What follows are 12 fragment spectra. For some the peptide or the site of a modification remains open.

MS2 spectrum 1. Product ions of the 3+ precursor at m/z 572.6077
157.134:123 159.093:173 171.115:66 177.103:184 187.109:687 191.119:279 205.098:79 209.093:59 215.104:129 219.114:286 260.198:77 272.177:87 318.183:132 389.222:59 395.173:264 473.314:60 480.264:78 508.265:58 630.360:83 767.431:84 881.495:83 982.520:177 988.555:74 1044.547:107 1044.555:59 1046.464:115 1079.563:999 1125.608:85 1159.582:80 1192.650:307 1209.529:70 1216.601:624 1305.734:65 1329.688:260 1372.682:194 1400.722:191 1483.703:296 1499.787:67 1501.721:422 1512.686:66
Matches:
#1 DVESC(cam)HDMAALNILK	strong, 90%
Modified residues: carbamidomethylation on C5
Calculated monoisotopic mass: 1714.8018 Da
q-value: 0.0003
Source protein: Double-stranded RNA-binding protein Staufen homolog 1 (STAU1, O95793)
Protein positions: 537-551
Marked peaks:
157.134 123 unassigned
159.093 173 unassigned
171.115 66 unassigned
177.103 184 unassigned
187.109 687 a(2)
191.119 279 unassigned
205.098 79 unassigned
209.093 59 unassigned
215.104 129 b(2)
219.114 286 unassigned
260.198 77 y(2)
272.177 87 unassigned
318.183 132 unassigned
389.222 59 unassigned
395.173 264 unassigned
473.314 60 unassigned
480.264 78 unassigned
508.265 58 unassigned
630.360 83 unassigned
767.431 84 unassigned
881.495 83 unassigned
982.520 177 unassigned
988.555 74 y(9)
1044.547 107 unassigned
1044.555 59 unassigned
1046.464 115 unassigned
1079.563 999 unassigned
1125.608 85 y(10)
1159.582 80 unassigned
1192.650 307 unassigned
1209.529 70 unassigned
1216.601 624 unassigned
1305.734 65 unassigned
1329.688 260 unassigned
1372.682 194 y(12)
1400.722 191 unassigned
1483.703 296 y(13)-H2O
1499.787 67 unassigned
1501.721 422 y(13)
1512.686 66 unassigned

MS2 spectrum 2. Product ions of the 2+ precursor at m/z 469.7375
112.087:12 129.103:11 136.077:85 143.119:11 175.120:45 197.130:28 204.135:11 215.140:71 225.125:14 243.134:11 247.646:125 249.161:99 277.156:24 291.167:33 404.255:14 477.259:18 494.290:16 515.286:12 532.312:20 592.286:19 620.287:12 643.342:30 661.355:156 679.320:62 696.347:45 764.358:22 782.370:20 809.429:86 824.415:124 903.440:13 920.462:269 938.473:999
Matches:
#1 ELSDRYR	very strong, 99%
Modified residues: none
Calculated monoisotopic mass: 937.4617 Da
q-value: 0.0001
Source protein: Sulfate anion transporter 1 (SLC26A1, Q9H2B4)
Protein positions: 279-285
Marked peaks:
112.087 12 immonium R-NH3
129.103 11 unassigned
136.077 85 immonium Y
143.119 11 unassigned
175.120 45 y(1)
197.130 28 unassigned
204.135 11 unassigned
215.140 71 a(2)
225.125 14 b(2)-H2O
243.134 11 b(2)
247.646 125 unassigned
249.161 99 unassigned
277.156 24 unassigned
291.167 33 unassigned
404.255 14 unassigned
477.259 18 y(3)-NH3
494.290 16 y(3)
515.286 12 unassigned
532.312 20 unassigned
592.286 19 y(4)-NH3
620.287 12 unassigned
643.342 30 unassigned
661.355 156 unassigned
679.320 62 y(5)-NH3
696.347 45 y(5)
764.358 22 b(6)
782.370 20 unassigned
809.429 86 y(6)
824.415 124 unassigned
903.440 13 unassigned
920.462 269 unassigned
938.473 999 precursor

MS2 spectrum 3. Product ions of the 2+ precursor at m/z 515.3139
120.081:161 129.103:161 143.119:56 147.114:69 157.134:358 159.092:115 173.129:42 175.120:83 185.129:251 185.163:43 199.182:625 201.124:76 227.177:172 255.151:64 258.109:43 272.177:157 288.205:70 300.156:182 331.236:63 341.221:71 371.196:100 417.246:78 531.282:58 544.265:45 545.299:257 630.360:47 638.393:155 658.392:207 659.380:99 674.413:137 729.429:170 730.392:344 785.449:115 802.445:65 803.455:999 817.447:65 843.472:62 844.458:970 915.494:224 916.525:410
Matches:
#1 IIEETLALK	very strong, 99%
Modified residues: none
Calculated monoisotopic mass: 1028.6118 Da
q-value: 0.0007
Source protein: Actin-related protein 2/3 complex subunit 2 (ARPC2, O15144)
Protein positions: 10-18
Marked peaks:
120.081 161 unassigned
129.103 161 y(1)-H2O
143.119 56 unassigned
147.114 69 y(1)
157.134 358 unassigned
159.092 115 unassigned
173.129 42 unassigned
175.120 83 unassigned
185.129 251 unassigned
185.163 43 unassigned
199.182 625 a(2)
201.124 76 unassigned
227.177 172 b(2)
255.151 64 unassigned
258.109 43 unassigned
272.177 157 unassigned
288.205 70 unassigned
300.156 182 unassigned
331.236 63 y(3)
341.221 71 unassigned
371.196 100 unassigned
417.246 78 unassigned
531.282 58 unassigned
544.265 45 unassigned
545.299 257 unassigned
630.360 47 unassigned
638.393 155 unassigned
658.392 207 unassigned
659.380 99 unassigned
674.413 137 y(6)
729.429 170 unassigned
730.392 344 unassigned
785.449 115 y(7)-H2O
802.445 65 unassigned
803.455 999 y(7)
817.447 65 unassigned
843.472 62 unassigned
844.458 970 unassigned
915.494 224 unassigned
916.525 410 unassigned

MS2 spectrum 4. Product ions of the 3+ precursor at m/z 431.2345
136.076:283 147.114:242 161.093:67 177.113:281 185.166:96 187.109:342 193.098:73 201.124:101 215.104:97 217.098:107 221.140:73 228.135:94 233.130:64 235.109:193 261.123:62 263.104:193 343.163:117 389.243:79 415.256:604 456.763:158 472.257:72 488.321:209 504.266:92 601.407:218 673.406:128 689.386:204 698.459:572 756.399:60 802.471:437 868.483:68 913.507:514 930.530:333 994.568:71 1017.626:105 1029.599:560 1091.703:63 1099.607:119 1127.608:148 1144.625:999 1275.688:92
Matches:
#1 FDEVVSQGLLGK	moderate, 70%
Marked peaks:
136.076 283 unassigned
147.114 242 y(1)
161.093 67 unassigned
177.113 281 unassigned
185.166 96 unassigned
187.109 342 y(2)-NH3
193.098 73 unassigned
201.124 101 unassigned
215.104 97 unassigned
217.098 107 unassigned
221.140 73 unassigned
228.135 94 unassigned
233.130 64 unassigned
235.109 193 a(2)
261.123 62 unassigned
263.104 193 b(2)
343.163 117 unassigned
389.243 79 unassigned
415.256 604 unassigned
456.763 158 unassigned
472.257 72 unassigned
488.321 209 unassigned
504.266 92 unassigned
601.407 218 unassigned
673.406 128 unassigned
689.386 204 unassigned
698.459 572 unassigned
756.399 60 unassigned
802.471 437 unassigned
868.483 68 unassigned
913.507 514 unassigned
930.530 333 unassigned
994.568 71 unassigned
1017.626 105 unassigned
1029.599 560 y(10)
1091.703 63 unassigned
1099.607 119 unassigned
1127.608 148 y(11)-NH3
1144.625 999 y(11)
1275.688 92 unassigned

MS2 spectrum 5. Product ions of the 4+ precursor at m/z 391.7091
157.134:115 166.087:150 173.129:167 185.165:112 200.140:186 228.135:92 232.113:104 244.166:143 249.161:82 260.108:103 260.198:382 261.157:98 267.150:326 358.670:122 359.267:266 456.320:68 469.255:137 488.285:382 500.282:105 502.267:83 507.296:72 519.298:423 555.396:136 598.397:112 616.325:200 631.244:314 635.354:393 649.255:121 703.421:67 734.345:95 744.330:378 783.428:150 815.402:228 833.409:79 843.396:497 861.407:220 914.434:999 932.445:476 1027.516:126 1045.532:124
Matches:
#1 EMGGHHIVALC(cam)VLK	strong, 90%
Modified residues: carbamidomethylation on C11
Calculated monoisotopic mass: 1562.8061 Da
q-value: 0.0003
Source protein: Hypoxanthine-guanine phosphoribosyltransferase (HPRT1, P00492)
Protein positions: 56-69
Marked peaks:
157.134 115 unassigned
166.087 150 unassigned
173.129 167 unassigned
185.165 112 unassigned
200.140 186 unassigned
228.135 92 unassigned
232.113 104 internal C(cam)V-CO
244.166 143 unassigned
249.161 82 unassigned
260.108 103 internal C(cam)V
260.198 382 y(2)
261.157 98 unassigned
267.150 326 unassigned
358.670 122 unassigned
359.267 266 y(3)
456.320 68 unassigned
469.255 137 unassigned
488.285 382 unassigned
500.282 105 unassigned
502.267 83 y(4)-NH3
507.296 72 unassigned
519.298 423 y(4)
555.396 136 unassigned
598.397 112 unassigned
616.325 200 unassigned
631.244 314 b(6)-H2O
635.354 393 unassigned
649.255 121 b(6)
703.421 67 y(6)
734.345 95 unassigned
744.330 378 b(7)-H2O
783.428 150 unassigned
815.402 228 unassigned
833.409 79 a(8)
843.396 497 b(8)-H2O
861.407 220 b(8)
914.434 999 b(9)-H2O
932.445 476 b(9)
1027.516 126 b(10)-H2O
1045.532 124 b(10)

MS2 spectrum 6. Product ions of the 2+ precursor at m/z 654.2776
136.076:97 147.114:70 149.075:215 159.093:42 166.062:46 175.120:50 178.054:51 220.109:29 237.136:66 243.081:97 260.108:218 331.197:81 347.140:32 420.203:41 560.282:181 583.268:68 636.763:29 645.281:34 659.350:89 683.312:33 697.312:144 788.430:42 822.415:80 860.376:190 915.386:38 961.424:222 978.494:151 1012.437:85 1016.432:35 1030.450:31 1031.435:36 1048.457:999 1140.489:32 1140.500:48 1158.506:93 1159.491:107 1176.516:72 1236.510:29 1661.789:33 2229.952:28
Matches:
#1 MQSTYNYNMR	very strong, 99%
Modified residues: none
Calculated monoisotopic mass: 1306.5434 Da
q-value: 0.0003
Source protein: Double-stranded RNA-binding protein Staufen homolog 1 (STAU1, O95793)
Protein positions: 99-108
Marked peaks:
136.076 97 immonium Y
147.114 70 unassigned
149.075 215 unassigned
159.093 42 unassigned
166.062 46 unassigned
175.120 50 y(1)
178.054 51 unassigned
220.109 29 unassigned
237.136 66 unassigned
243.081 97 b(2)-NH3
260.108 218 b(2)
331.197 81 unassigned
347.140 32 b(3)
420.203 41 y(3)
560.282 181 unassigned
583.268 68 y(4)
636.763 29 unassigned
645.281 34 precursor-H2O++
659.350 89 unassigned
683.312 33 unassigned
697.312 144 y(5)
788.430 42 unassigned
822.415 80 unassigned
860.376 190 y(6)
915.386 38 unassigned
961.424 222 y(7)
978.494 151 unassigned
1012.437 85 unassigned
1016.432 35 unassigned
1030.450 31 y(8)-H2O
1031.435 36 y(8)-NH3
1048.457 999 y(8)
1140.489 32 unassigned
1140.500 48 unassigned
1158.506 93 y(9)-H2O
1159.491 107 y(9)-NH3
1176.516 72 y(9)
1236.510 29 unassigned
1661.789 33 unassigned
2229.952 28 unassigned

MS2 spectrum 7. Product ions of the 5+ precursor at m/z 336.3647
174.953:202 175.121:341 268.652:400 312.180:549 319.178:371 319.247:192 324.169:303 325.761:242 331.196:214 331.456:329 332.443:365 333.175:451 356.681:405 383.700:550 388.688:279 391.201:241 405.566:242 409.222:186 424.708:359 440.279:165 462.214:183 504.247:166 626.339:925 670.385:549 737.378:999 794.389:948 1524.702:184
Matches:
#1 HLREEEEEGEKHR	very strong, 99%
Modified residues: none
Calculated monoisotopic mass: 1676.7867 Da
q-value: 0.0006
Source protein: Coiled-coil domain-containing protein 12 (CCDC12, Q8WUD4)
Protein positions: 43-55
Marked peaks:
174.953 202 unassigned
175.121 341 y(1)
268.652 400 b(4)++
312.180 549 y(2)
319.178 371 unassigned
319.247 192 unassigned
324.169 303 b(5)-H2O++
325.761 242 unassigned
331.196 214 unassigned
331.456 329 unassigned
332.443 365 unassigned
333.175 451 b(5)++
356.681 405 unassigned
383.700 550 unassigned
388.688 279 b(6)-H2O++
391.201 241 unassigned
405.566 242 unassigned
409.222 186 unassigned
424.708 359 unassigned
440.279 165 y(3)
462.214 183 b(7)++
504.247 166 unassigned
626.339 925 y(5)
670.385 549 unassigned
737.378 999 y(6)-H2O
794.389 948 b(6)
1524.702 184 unassigned

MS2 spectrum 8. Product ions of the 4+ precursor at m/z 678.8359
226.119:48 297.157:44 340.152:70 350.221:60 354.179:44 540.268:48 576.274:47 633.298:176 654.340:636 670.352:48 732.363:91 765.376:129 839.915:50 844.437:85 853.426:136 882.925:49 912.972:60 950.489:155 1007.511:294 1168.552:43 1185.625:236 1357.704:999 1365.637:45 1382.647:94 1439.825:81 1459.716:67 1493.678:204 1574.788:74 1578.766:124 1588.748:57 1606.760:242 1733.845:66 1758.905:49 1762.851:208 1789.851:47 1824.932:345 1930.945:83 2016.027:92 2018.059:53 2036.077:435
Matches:
#1 (pyro)-QVEVTVHKGDEC(cam)QLVGPAQPSHWK	strong, 90%
Modified residues: cyclisation to pyroglutamate on the N-terminus and carbamidomethylation on C12
Calculated monoisotopic mass: 2711.3126 Da
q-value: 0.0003
Source protein: Plectin (PLEC, Q15149)
Protein positions: 954-977
Marked peaks:
226.119 48 internal GPA
297.157 44 internal PAQ
340.152 70 b(3)
350.221 60 unassigned
354.179 44 internal GPAQ
540.268 48 b(5)
576.274 47 unassigned
633.298 176 unassigned
654.340 636 y(5)
670.352 48 unassigned
732.363 91 unassigned
765.376 129 y(6)-NH3
839.915 50 unassigned
844.437 85 unassigned
853.426 136 unassigned
882.925 49 unassigned
912.972 60 unassigned
950.489 155 y(8)
1007.511 294 y(9)
1168.552 43 unassigned
1185.625 236 unassigned
1357.704 999 unassigned
1365.637 45 unassigned
1382.647 94 unassigned
1439.825 81 unassigned
1459.716 67 unassigned
1493.678 204 b(13)
1574.788 74 unassigned
1578.766 124 a(14)
1588.748 57 b(14)-H2O
1606.760 242 b(14)
1733.845 66 unassigned
1758.905 49 unassigned
1762.851 208 b(16)
1789.851 47 unassigned
1824.932 345 unassigned
1930.945 83 b(18)
2016.027 92 unassigned
2018.059 53 unassigned
2036.077 435 unassigned

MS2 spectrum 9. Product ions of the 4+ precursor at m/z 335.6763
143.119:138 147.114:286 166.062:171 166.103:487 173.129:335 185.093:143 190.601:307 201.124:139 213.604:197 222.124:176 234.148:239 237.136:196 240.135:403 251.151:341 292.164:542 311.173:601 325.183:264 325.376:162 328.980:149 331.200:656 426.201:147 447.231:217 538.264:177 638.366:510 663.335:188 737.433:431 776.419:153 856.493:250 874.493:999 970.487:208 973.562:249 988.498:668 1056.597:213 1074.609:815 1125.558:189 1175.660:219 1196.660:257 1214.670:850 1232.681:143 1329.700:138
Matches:
#1 TLHPDLGTDKDK	strong, 90%
Modified residues: none
Calculated monoisotopic mass: 1338.6779 Da
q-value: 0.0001
Source protein: L-lactate dehydrogenase A chain (LDHA, P00338)
Protein positions: 213-224
Marked peaks:
143.119 138 unassigned
147.114 286 y(1)
166.062 171 unassigned
166.103 487 unassigned
173.129 335 unassigned
185.093 143 unassigned
190.601 307 unassigned
201.124 139 unassigned
213.604 197 unassigned
222.124 176 unassigned
234.148 239 unassigned
237.136 196 unassigned
240.135 403 unassigned
251.151 341 unassigned
292.164 542 unassigned
311.173 601 unassigned
325.183 264 unassigned
325.376 162 unassigned
328.980 149 unassigned
331.200 656 unassigned
426.201 147 unassigned
447.231 217 unassigned
538.264 177 unassigned
638.366 510 unassigned
663.335 188 y(6)
737.433 431 unassigned
776.419 153 y(7)
856.493 250 unassigned
874.493 999 unassigned
970.487 208 y(9)-H2O
973.562 249 unassigned
988.498 668 y(9)
1056.597 213 unassigned
1074.609 815 unassigned
1125.558 189 y(10)
1175.660 219 unassigned
1196.660 257 unassigned
1214.670 850 unassigned
1232.681 143 unassigned
1329.700 138 unassigned

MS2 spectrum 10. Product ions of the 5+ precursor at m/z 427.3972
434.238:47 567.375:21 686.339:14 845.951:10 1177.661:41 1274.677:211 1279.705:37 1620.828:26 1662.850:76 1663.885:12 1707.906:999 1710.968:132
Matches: unknown

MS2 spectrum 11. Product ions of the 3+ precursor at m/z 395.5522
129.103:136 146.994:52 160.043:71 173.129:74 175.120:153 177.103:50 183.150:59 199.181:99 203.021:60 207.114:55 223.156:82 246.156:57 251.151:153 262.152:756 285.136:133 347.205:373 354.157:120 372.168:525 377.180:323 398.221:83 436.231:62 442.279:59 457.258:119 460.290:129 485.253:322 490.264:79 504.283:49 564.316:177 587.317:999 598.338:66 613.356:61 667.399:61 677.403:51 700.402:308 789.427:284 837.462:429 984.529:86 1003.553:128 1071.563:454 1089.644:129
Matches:
#1 HFSLKLHM(ox)R	weak, 40%
Marked peaks:
129.103 136 unassigned
146.994 52 unassigned
160.043 71 unassigned
173.129 74 unassigned
175.120 153 y(1)
177.103 50 unassigned
183.150 59 unassigned
199.181 99 unassigned
203.021 60 unassigned
207.114 55 unassigned
223.156 82 unassigned
246.156 57 unassigned
251.151 153 unassigned
262.152 756 unassigned
285.136 133 b(2)
347.205 373 unassigned
354.157 120 b(3)-H2O
372.168 525 b(3)
377.180 323 unassigned
398.221 83 unassigned
436.231 62 unassigned
442.279 59 unassigned
457.258 119 a(4)
460.290 129 unassigned
485.253 322 b(4)
490.264 79 unassigned
504.283 49 unassigned
564.316 177 unassigned
587.317 999 unassigned
598.338 66 unassigned
613.356 61 unassigned
667.399 61 unassigned
677.403 51 unassigned
700.402 308 y(5)
789.427 284 unassigned
837.462 429 unassigned
984.529 86 unassigned
1003.553 128 unassigned
1071.563 454 unassigned
1089.644 129 unassigned

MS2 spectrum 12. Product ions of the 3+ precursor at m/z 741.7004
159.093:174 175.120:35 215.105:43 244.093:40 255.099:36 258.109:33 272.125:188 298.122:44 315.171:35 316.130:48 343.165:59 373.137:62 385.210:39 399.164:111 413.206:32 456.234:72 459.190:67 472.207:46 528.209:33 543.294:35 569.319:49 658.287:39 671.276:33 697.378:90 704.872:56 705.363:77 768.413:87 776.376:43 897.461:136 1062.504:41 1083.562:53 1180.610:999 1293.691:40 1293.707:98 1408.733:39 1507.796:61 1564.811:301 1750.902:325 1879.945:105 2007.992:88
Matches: not identified

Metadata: The analysed material came from Homo sapiens. The protease here was trypsin. Instrument: Orbitrap Exploris 480. Peaks come from MaxQuant's processed lists, in which most multiply charged fragments are given as 1+.